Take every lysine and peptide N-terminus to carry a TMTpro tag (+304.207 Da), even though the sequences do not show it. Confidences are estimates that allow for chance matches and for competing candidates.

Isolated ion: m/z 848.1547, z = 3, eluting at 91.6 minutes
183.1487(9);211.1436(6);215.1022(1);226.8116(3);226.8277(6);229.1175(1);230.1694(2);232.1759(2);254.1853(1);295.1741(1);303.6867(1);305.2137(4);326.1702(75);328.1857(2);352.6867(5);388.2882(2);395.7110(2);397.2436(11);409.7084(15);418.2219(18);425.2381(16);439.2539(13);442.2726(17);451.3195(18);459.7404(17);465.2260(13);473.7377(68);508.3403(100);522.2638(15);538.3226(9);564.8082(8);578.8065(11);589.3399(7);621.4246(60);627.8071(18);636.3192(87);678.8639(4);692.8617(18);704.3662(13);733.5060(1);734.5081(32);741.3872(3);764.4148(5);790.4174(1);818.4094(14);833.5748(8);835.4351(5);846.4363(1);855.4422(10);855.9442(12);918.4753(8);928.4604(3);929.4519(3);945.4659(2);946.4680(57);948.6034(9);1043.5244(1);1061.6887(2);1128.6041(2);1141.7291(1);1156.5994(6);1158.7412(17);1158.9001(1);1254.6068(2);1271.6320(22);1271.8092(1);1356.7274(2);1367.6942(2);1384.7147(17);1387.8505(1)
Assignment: HFDNQPIDLPLDVLLGK
Match probability: 99%
PTMs: only the fixed ones | Elemental formula: C105[13C]14H190N24[15N]4O32 | Monoisotopic mass: 2541.4452 Da | Mass error: -1.2 ppm | Explained intensity: 90% | Bonds covered: 16 of 16 | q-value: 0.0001
Peak annotations: 451.32 (y1); 508.34 (y2); 621.42 (y3); 734.51 (y4); 833.57 (y5); 948.60 (y6); 1061.69 (y7); 1158.74 (y8); 442.27 (b1); 589.34 (b2); 295.17 (b2 2+); 704.37 (b3); 352.69 (b3 2+); 818.41 (b4); 409.71 (b4 2+); 946.47 (b5); 473.74 (b5 2+); 1043.52 (b6); 522.26 (b6 2+); 1156.60 (b7); 578.81 (b7 2+); 1271.63 (b8); 636.32 (b8 2+); 1384.71 (b9); 692.86 (b9 2+); 741.39 (b10 2+); 855.44 (b12 2+); 928.46 (b5-H2O); 465.23 (b5-NH3 2+); 1254.61 (b8-NH3); 627.81 (b8-NH3 2+); 1367.69 (b9-NH3); 846.44 (b12-H2O 2+); 790.42 (a4); 918.48 (a5); 1128.60 (a7); 1356.73 (a9); 183.15 (internal-PI-CO); 211.14 (internal-PI); 215.10 (internal-DV); 229.12 (internal-ID); 326.17 (internal-PID); 328.19 (internal-LDV); 425.24 (internal-PLDV); 439.25 (internal-PIDL); 538.32 (internal-PLDVL); 305.21 (tag ion); 855.94 (b12 2+ 13C)

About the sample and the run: The protease used was trypsin. Note that the instrument was Orbitrap Fusion Lumos.